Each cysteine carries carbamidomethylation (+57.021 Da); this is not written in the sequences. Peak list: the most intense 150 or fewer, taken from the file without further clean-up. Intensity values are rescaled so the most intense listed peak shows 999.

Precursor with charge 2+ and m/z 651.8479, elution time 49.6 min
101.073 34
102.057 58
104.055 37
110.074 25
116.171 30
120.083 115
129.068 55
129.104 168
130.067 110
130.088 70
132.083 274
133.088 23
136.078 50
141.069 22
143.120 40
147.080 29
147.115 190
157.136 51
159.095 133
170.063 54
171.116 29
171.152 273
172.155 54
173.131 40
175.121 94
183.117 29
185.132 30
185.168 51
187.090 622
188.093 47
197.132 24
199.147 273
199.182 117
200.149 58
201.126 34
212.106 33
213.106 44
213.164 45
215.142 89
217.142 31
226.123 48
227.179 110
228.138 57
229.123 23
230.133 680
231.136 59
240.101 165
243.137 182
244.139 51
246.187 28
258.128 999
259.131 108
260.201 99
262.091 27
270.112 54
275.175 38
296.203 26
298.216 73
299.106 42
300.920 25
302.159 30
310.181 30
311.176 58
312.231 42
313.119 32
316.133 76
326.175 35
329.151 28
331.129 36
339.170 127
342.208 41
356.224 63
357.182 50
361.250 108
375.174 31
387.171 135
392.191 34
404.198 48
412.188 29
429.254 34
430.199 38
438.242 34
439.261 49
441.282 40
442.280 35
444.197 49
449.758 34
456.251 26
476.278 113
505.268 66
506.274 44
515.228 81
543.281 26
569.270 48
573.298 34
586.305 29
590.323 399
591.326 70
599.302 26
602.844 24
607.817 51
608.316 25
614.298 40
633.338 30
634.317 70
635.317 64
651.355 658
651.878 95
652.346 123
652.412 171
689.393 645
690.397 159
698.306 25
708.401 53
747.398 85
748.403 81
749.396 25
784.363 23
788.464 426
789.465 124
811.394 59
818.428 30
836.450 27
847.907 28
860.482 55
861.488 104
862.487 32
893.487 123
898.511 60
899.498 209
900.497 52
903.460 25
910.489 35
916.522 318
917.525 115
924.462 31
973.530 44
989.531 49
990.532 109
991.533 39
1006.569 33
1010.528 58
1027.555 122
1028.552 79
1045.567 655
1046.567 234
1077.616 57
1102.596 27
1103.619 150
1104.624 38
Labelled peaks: 147.115: y1, 260.201: y2, 361.250: y3, 476.278: y4, 590.323: y5, 689.393: y6, 788.464: y7, 916.522: y8, 1045.567: y9, 258.128: b2, 387.171: b3, 515.228: b4, 614.298: b5, 129.104: y1-H2O, 130.088: y1-NH3, 573.298: y5-NH3, 898.511: y8-H2O, 899.498: y8-NH3, 449.758: y8-H2O++, 1027.555: y9-H2O, 607.817: y10-NH3++, 230.133: a2, 586.305: a5, 197.132: internal TL-H2O, 215.142: internal TL, 228.138: internal QV, 313.119: internal NDT-H2O, 316.133: internal WE, 329.151: internal VND, 331.129: internal NDT, 339.170: internal EQV-H2O, 357.182: internal EQV, 430.199: internal VNDT, 444.197: internal WEQ, 456.251: internal EQVV, 101.073: imm. Q, 102.057: imm. E, 159.095: imm. W, 231.136: a2 M+1, 259.131: b2 M+1, 591.326: y5 M+1, 608.316: y10-NH3++ M+1, 690.397: y6 M+1, 789.465: y7 M+1, 900.497: y8-NH3 M+1, 917.525: y8 M+1, 1028.552: y9-H2O M+1, 1046.567: y9 M+1
Candidate: AWEQVVNDTLK (prob. 99%)
PTMs: none; Calculated monoisotopic mass: 1301.6616 Da; Intensity explained: 51%; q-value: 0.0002; Order not shown by the fragments: A1-W2
Likely also present: VVIEIIETEQK, 2+, precursor 650.88. Ions: 199.147: b2, 275.175: y2, 312.231: b3, 505.268: y4, 634.317: y5, 747.398: y6, 860.482: y7, 989.531: y8

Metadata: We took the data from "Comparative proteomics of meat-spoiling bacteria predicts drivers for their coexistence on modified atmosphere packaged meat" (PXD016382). Digested with trypsin. MS/MS on Q Exactive HF-X, fragmentation by HCD.